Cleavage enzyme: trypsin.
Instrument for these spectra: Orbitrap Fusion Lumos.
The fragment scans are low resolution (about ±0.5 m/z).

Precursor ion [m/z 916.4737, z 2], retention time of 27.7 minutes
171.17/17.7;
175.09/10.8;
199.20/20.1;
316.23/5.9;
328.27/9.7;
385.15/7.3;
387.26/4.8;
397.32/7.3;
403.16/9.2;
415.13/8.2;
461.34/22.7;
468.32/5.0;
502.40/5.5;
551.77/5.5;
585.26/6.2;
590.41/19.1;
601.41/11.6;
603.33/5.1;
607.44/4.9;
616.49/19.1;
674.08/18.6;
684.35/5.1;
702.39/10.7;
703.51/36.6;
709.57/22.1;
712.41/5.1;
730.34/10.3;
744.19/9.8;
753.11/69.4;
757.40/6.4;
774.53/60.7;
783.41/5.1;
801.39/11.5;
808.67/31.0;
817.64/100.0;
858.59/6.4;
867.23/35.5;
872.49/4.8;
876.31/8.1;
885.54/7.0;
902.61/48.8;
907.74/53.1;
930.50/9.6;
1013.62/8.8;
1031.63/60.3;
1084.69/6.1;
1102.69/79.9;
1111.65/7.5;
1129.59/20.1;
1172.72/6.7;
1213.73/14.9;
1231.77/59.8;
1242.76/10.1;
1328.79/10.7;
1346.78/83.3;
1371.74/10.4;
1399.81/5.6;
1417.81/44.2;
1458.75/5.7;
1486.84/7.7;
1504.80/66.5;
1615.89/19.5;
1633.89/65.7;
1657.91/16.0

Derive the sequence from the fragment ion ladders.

Precursor m/z = 916.4737, charge = 2+, neutral mass = 1830.933 Da.

Start at 19.018 (water plus a proton) and follow the y series from the C-terminus:
y1 175.09: +156.07 = R
y? 461.34: +286.25 = residues left unassigned
y? 590.41: +129.07 = E
y? 703.51: +113.10 = L/I
y? 774.53: +71.02 = A
y? 902.61: +128.08 = K/Q
y? 1031.63: +129.02 = E
y? 1102.69: +71.06 = A
y? 1231.77: +129.08 = E
y? 1346.78: +115.01 = D
y? 1417.81: +71.03 = A
y? 1504.80: +86.99 = S
y? 1633.89: +129.09 = E
The gap from the last y ion to the whole peptide (MH+) is 198.05, which corresponds to a gap that fits P + T, or V + V (order open)

Reading from the N-terminal end, the b series starts at a proton (1.007):
b2 199.20: +198.19 = a gap that fits P + T, or V + V (order open)
b3 328.27: +129.07 = E
b4 415.13: +86.86 = S
b? 601.41: +186.28 = a gap that fits W, or A + D, or E + G, or S + V (order open)
b? 730.34: +128.93 = E
b? 801.39: +71.05 = A
b? 930.50: +129.11 = E
b? 1129.59: +199.09 = a gap that fits A + K/Q (order open)
b? 1242.76: +113.17 = L/I
b? 1371.74: +128.98 = E
b? 1458.75: +87.01 = S
b? 1657.91: +199.16 = a gap that fits A + K/Q (order open)
Delta mass, final b ion to full peptide (MH+ minus water): 156.02 = R

So far the sequence reads [198.19]ESADEAE(K/Q)ALES[199.16]R, with masses in place of the unread parts. Leu and Ile weigh the same, so both are written L.

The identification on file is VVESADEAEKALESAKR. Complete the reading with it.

198.19: VV, 198.137 by calculation
199.16: AK, 199.132 by calculation
Peptide mass: 1830.932 Da (calculated).

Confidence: 0.99
Peak annotations:
171.17,a2
175.09,y1
199.20,b2
328.27,b3
387.26,a4
397.32,b4-H2O
415.13,b4
461.34,y4
468.32,b5-H2O
551.77,y10(2+)
590.41,y5
601.41,b6
607.44,y11-H2O(2+)
616.49,y11(2+)
674.08,y12(2+)
702.39,a7
703.51,y6
709.57,y13(2+)
712.41,b7-H2O
730.34,b7
744.19,y14-H2O(2+)
753.11,y14(2+)
757.40,y7-NH3
774.53,y7
783.41,b8-H2O
801.39,b8
808.67,y15-H2O(2+)
817.64,y15(2+)
867.23,y16(2+)
885.54,y8-NH3
902.61,y8
907.74,precursor-H2O(2+)
930.50,b9
1013.62,y9-H2O
1031.63,y9
1084.69,y10-H2O
1102.69,y10
1111.65,b11-H2O
1129.59,b11
1213.73,y11-H2O
1231.77,y11
1242.76,b12
1328.79,y12-H2O
1346.78,y12
1371.74,b13
1399.81,y13-H2O
1417.81,y13
1458.75,b14
1486.84,y14-H2O
1504.80,y14
1615.89,y15-H2O
1633.89,y15
1657.91,b16